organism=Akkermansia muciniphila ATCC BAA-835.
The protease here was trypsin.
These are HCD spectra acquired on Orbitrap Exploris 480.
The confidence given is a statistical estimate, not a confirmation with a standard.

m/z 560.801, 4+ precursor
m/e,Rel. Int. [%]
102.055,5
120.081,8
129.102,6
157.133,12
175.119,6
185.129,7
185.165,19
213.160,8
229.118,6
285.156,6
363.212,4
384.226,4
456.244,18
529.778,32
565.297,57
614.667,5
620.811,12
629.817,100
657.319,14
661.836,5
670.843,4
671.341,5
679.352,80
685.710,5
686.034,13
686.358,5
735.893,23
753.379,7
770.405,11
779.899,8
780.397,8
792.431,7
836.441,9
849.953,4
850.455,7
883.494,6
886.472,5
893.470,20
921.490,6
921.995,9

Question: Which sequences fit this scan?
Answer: VLNGASDLLVEAFGEIGRHSR
Chance of being right: 0.99
Could also be: none

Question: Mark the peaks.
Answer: [(629.817, "y11²⁺"), (679.352, "y12²⁺"), (565.297, "y10²⁺"), (529.778, "y9²⁺"), (735.893, "y13²⁺"), (893.470, "y16²⁺"), (185.165, "a2"), (456.244, "y8²⁺"), (657.319, "b7"), (620.811, "y11-H2O²⁺"), (770.405, "b8"), (921.995, "b18²⁺ isotope"), (836.441, "y7-H2O"), (213.160, "b2"), (120.081, "imm F"), (753.379, "b8-NH3"), (850.455, "y15²⁺ isotope"), (792.431, "y14²⁺"), (229.118, "internal-DL"), (883.494, "b9"), (921.490, "b18²⁺"), (285.156, "internal-LNG"), (175.119, "y1"), (671.341, "y12-NH3²⁺ isotope"), (102.055, "imm E"), (363.212, "y6²⁺"), (849.953, "y15²⁺"), (670.843, "y12-NH3²⁺"), (384.226, "b4")]

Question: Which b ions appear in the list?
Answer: b2, b4, b7, b8, b9 and b18.

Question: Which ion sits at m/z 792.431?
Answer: m/z: 792.431 | Ion: y14²⁺ | Description: the last 14 residues (LLVEAFGEIGRHSR), charge 2+

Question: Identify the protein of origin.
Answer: Endoribonuclease L-PSP (Amuc_1705, B2UMG7), residues 112 to 132.

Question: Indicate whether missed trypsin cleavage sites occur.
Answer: 1 skipped, after R18.